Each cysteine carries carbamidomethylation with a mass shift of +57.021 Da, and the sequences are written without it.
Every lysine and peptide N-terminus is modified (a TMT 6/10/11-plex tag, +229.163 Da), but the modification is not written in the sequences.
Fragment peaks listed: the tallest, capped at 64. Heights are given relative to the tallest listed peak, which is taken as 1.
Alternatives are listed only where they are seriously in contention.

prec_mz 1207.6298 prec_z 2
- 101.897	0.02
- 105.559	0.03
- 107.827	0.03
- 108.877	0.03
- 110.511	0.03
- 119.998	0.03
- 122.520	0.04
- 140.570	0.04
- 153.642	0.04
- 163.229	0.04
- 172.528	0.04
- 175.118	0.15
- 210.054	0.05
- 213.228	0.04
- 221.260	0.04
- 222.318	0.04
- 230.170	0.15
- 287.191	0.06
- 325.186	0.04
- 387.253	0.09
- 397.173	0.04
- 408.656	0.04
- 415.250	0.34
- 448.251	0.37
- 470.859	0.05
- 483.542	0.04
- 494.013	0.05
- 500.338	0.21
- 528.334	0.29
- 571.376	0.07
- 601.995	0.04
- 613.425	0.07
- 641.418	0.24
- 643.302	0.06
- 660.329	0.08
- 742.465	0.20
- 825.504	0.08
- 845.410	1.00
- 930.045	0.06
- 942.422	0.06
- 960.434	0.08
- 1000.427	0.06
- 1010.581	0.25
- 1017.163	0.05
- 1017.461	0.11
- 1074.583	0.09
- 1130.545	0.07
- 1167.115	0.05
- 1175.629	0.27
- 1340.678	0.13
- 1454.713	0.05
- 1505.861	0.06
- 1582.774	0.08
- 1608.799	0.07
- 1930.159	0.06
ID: GQILTM(ox)ANPIIGN(deam)GGAPDTTAR (confidence 0.99)
Formula: C99[13C]4H173N28[15N]O35S
Monoisotopic mass: 2413.2474 Da
Precursor mass error: -1.0 ppm
Cleavages seen: 14 of 21
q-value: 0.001
Source protein: Carbamoyl-phosphate synthase [ammonia], mitochondrial (Cps1, Q8C196)
Measured neutral mass: 2413.245 Da
Order not shown by the fragments: M6-A7, P9-I10, G14-A16, P17-D18, T19-A21
Interpreted peaks:
  175.118 y1+ +R
  448.251 y4+ +TTA
  660.329 y6+ +PD
  845.410 y9+ +GGA
  960.434 y10+ +N(deam)
  1017.461 y11+ +G
  1130.545 y12+ +I
  1340.678 y14+ +PI
  1454.713 y15+ +N
  287.191 b1+ +G
  415.250 b2+ +Q
  528.334 b3+ +I
  641.418 b4+ +L
  742.465 b5+ +T
  1074.583 b8+ +M(ox)AN
  643.302 y6-NH3+
  942.422 y10-H2O+
  1000.427 y11-NH3+
  1608.799 y17-CH4SO+
  825.504 b6-CH4SO+
  1010.581 b8-CH4SO+
  387.253 a2+
  500.338 a3+
  613.425 a4+
  1175.629 prec-CH4SO++
  325.186 internal NPI
  230.170 cleaved tag

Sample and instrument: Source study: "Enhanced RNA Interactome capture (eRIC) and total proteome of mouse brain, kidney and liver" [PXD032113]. Taxonomy: Mus musculus. Organ cryosections UV-crosslinked (254 nm) or not, lysed, poly(A) RNPs captured on LNA2.T beads and RNase-eluted; SP3 digestion, TMT10plex labelling, high-pH fractionation; nano-LC C18 on Orbitrap Fusion Lumos, positive DDA. Recorded for this sample: strain: C57BL/6J; genotype: wild type. Peptides were produced with trypsin as the protease. Mass spectrometer used: Orbitrap Fusion Lumos.